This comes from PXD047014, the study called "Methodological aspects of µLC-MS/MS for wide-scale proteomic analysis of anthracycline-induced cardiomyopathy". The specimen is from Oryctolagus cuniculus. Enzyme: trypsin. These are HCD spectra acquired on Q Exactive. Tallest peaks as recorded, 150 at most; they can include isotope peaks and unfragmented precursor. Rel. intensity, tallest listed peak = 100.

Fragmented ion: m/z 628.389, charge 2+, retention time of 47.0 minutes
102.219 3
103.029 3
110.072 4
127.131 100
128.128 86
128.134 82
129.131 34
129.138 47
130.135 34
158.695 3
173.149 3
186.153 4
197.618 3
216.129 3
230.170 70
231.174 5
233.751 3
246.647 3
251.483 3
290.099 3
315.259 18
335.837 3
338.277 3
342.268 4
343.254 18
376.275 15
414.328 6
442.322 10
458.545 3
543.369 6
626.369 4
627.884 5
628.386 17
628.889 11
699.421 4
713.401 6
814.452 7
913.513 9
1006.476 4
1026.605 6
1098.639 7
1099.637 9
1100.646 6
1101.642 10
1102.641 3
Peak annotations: reporter ion (127.13); reporter ion (128.13); reporter ion (128.13); reporter ion (129.13); reporter ion (129.14); reporter ion (130.14); tag ion (230.17); tag ion iso1 (231.17); a_1 (315.26); b_1 (343.25); y_1 (376.28); a_2 (414.33); b_2 (442.32); b_3 (543.37); y_3 (626.37); precursor++ (628.39); precursor++ iso1 (628.89); b_5-H2O (699.42); y_4 (713.40); y_5 (814.45); y_6 (913.51)
Rank 1: [TMT6plex]-IVTSSYK[TMT6plex] (prob. 98%)
Mods: a TMT 6/10/11-plex tag on the N-terminus and a TMT 6/10/11-plex tag on K7; Intensity explained: 86%; Backbone bonds with an ion: 5 of 6; From protein: Cathepsin Z (CTSZ, G1SPB7); Position in protein: 443-449; Taxon: Oryctolagus cuniculus; Neutral mass: 1254.763 Da